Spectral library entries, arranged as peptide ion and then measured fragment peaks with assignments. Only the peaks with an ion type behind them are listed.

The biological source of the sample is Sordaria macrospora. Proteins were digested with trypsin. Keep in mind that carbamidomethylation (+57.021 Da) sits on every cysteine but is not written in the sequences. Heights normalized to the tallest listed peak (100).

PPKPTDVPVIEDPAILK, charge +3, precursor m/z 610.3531
[129.10, 7%] = y1-H2O;
[169.10, 7%] = internal PA;
[169.13, 30%] = internal VP-CO;
[197.13, 20%] = internal VP;
[226.16, 5%] = internal PK;
[260.20, 12%] = y2;
[282.18, 13%] = internal PAI;
[284.12, 6%] = internal DPA;
[318.67, 6%] = b6^2;
[323.21, 21%] = b3;
[373.28, 7%] = y3;
[395.27, 8%] = internal PAIL;
[541.37, 100%] = y5;
[547.82, 8%] = y10^2;
[554.28, 7%] = internal PVIED;
[618.32, 7%] = b6-H2O;
[636.33, 36%] = b6;
[656.40, 25%] = y6;
[707.41, 13%] = a7;
[717.39, 7%] = b7-H2O;
[735.40, 63%] = b7;
[767.43, 6%] = y7-H2O;
[785.44, 49%] = y7;
[804.46, 18%] = a8;
[832.46, 49%] = b8;
[898.52, 90%] = y8;
[903.53, 9%] = a9;
[931.53, 49%] = b9;
[997.59, 25%] = y9;
[1094.65, 22%] = y10
Conf.: firm, 99%

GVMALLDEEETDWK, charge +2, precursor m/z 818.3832
[129.10, 21%] = a2;
[147.11, 7%] = y1;
[157.10, 10%] = b2;
[157.13, 4%] = internal AL-CO;
[159.09, 6%] = imm(W);
[175.09, 8%] = internal MA-CO;
[185.13, 5%] = internal AL;
[203.08, 20%] = internal MA;
[288.14, 55%] = b3;
[316.17, 19%] = y2-NH3;
[331.18, 11%] = a4;
[333.19, 42%] = y2;
[359.17, 45%] = b4;
[374.12, 5%] = internal DEE;
[444.26, 18%] = a5;
[448.22, 12%] = y3;
[472.26, 18%] = b5;
[503.16, 5%] = internal DEEE;
[549.27, 20%] = y4;
[678.31, 17%] = y5;
[789.33, 5%] = y6-H2O;
[807.35, 18%] = y6;
[918.38, 9%] = y7-H2O;
[936.39, 25%] = y7;
[1033.40, 7%] = y8-H2O;
[1051.42, 94%] = y8;
[1146.48, 7%] = y9-H2O;
[1164.51, 100%] = y9;
[1277.59, 48%] = y10;
[1348.63, 27%] = y11
Conf.: firm, 99%

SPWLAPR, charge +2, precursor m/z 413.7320
[60.04, 5%] = a1;
[70.07, 58%] = imm(P);
[86.10, 6%] = imm(L/I);
[157.10, 58%] = a2;
[159.09, 49%] = imm(W);
[175.12, 15%] = y1;
[185.09, 30%] = b2;
[256.14, 15%] = internal PW-CO;
[272.17, 25%] = y2;
[284.14, 17%] = internal PW;
[300.17, 2%] = internal WL;
[313.18, 26%] = y5-NH3^2;
[321.69, 2%] = y5^2;
[326.18, 5%] = y3-NH3;
[343.21, 52%] = y3;
[370.22, 36%] = y6^2;
[371.17, 15%] = b3;
[397.22, 2%] = internal PWL;
[404.73, 2%] = p-H2O^2;
[456.29, 100%] = y4;
[642.37, 82%] = y5
Conf.: firm, 99%

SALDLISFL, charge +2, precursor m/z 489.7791
[86.10, 99%] = imm(L/I);
[120.08, 100%] = imm(F);
[131.08, 19%] = a2;
[132.10, 65%] = y1;
[159.08, 21%] = b2;
[207.11, 41%] = internal SF-CO;
[229.12, 13%] = internal LD;
[235.11, 32%] = internal SF;
[272.16, 5%] = b3;
[279.17, 29%] = y2;
[342.20, 5%] = internal LDL;
[369.18, 18%] = b4-H2O;
[387.19, 28%] = b4;
[482.26, 11%] = b5-H2O;
[500.27, 13%] = b5
Conf.: firm, 99%